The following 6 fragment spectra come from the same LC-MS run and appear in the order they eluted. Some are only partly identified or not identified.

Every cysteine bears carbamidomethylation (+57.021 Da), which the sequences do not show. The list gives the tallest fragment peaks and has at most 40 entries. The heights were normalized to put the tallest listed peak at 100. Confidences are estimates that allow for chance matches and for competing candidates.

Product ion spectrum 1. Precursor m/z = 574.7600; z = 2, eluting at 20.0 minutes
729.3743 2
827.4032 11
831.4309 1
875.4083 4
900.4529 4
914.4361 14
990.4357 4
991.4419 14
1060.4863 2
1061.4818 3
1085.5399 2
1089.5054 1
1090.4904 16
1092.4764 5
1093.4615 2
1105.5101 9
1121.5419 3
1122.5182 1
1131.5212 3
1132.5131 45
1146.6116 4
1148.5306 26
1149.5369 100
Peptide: AM(ox)SYAYRDR
Confidence in the match: 0.60
Marked peaks: nothing assigned

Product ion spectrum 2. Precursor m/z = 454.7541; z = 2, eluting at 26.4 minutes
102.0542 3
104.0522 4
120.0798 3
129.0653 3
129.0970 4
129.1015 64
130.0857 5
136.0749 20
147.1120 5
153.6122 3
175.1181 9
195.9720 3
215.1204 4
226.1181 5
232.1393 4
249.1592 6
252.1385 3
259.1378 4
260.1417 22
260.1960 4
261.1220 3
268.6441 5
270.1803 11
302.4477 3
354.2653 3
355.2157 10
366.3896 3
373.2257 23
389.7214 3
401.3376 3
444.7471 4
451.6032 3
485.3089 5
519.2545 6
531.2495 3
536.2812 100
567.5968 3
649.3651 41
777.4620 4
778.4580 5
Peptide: MKIPYTR
Confidence in the match: 0.95
Cleavages seen: 4 of 6 | Order not shown by the fragments: P4-T6
Marked peaks:
imm M 104.0522
imm Y 136.0749
y1 175.1181
y2-17 259.1378
b2 260.1417
int. PY 261.1220
y4(2+) 268.6441
b3-18 355.2157
b3 373.2257
y4-17 519.2545
y4 536.2812
y5 649.3651
y6 777.4620

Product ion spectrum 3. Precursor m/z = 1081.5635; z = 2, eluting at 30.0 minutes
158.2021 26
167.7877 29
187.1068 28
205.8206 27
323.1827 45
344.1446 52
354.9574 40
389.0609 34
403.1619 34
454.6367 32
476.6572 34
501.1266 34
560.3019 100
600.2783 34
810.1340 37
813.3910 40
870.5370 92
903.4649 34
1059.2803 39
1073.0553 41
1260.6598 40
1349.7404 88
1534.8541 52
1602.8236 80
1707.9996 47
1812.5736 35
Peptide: DVEFHGKPLHVTIEPNTTK
Confidence in the match: 0.90
Cleavages seen: 4 of 18 | Order not shown by the fragments: D1-E3, F4-H5, G6-K7, P8-E14, P15-K19
Marked peaks:
a2 187.1068
int. HGK 323.1827
b3 344.1446
y5 560.3019
b7 813.3910
parent-17(2+) 1073.0553
y12 1349.7404
y14 1534.8541
b14 1602.8236

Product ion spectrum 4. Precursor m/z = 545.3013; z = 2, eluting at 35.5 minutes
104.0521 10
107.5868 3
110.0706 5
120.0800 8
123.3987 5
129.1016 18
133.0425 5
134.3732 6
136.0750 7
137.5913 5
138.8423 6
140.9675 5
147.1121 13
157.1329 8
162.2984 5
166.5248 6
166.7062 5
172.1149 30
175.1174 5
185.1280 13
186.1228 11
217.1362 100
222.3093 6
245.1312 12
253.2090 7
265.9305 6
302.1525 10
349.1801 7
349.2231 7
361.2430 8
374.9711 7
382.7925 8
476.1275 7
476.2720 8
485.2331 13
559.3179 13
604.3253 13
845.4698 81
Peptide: MIGAIQDITK
Confidence in the match: 0.99
Cleavages seen: 6 of 9 | Order not shown by the fragments: M1-I2, A4-I5, I8-T9
Marked peaks:
imm M 104.0521
y1-18 129.1016
y1 147.1121
int. AI-28 157.1329
int. AI 185.1280
a2 217.1362
b2 245.1312
b3 302.1525
y3 361.2430
y4 476.2720
y5 604.3253
y8 845.4698

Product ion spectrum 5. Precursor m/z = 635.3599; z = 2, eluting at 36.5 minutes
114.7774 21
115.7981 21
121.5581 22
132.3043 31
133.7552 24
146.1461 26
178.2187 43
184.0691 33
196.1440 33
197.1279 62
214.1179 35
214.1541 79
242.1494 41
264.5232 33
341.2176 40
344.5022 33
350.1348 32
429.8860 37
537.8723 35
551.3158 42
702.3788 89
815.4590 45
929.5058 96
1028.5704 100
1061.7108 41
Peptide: QLVNLVNDNIK
Confidence in the match: 0.90
Cleavages seen: 4 of 10 | Order not shown by the fragments: Q1-L2, V6-K11
Marked peaks:
int. VN 214.1179
a2 214.1541
b2 242.1494
b3 341.2176
b5-17 551.3158
y6 702.3788
y7 815.4590
y8 929.5058
y9 1028.5704

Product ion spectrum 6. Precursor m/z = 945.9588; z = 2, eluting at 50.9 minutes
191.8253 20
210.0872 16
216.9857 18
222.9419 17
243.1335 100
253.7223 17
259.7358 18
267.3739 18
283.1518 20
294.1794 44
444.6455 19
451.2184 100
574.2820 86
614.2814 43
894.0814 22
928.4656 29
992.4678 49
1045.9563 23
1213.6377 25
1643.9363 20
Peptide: (pyro)-QPLEYATISIM(ox)APNDTK
Confidence in the match: 0.90
Cleavages seen: 4 of 16 | Order not shown by the fragments: Q1-E4, A6-I8, S9-A12, P13-K17
Marked peaks:
int. LE 243.1335
a3 294.1794
b4 451.2184
y5 574.2820
b5 614.2814
y9 992.4678
y12-64 1213.6377

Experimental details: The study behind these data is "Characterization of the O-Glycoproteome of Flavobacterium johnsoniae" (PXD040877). The analysed material came from Flavobacterium johnsoniae UW101. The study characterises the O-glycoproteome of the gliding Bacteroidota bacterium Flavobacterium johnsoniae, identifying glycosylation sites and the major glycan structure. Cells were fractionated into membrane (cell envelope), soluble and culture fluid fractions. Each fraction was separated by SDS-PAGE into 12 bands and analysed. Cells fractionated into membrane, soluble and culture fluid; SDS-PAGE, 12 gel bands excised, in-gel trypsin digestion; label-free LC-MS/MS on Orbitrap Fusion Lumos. Sample details: strain: UW101; extract: SDS-PAGE gel bands, trypsin digest. Proteins were subjected to digestion with trypsin. The instrument was Orbitrap Fusion Lumos.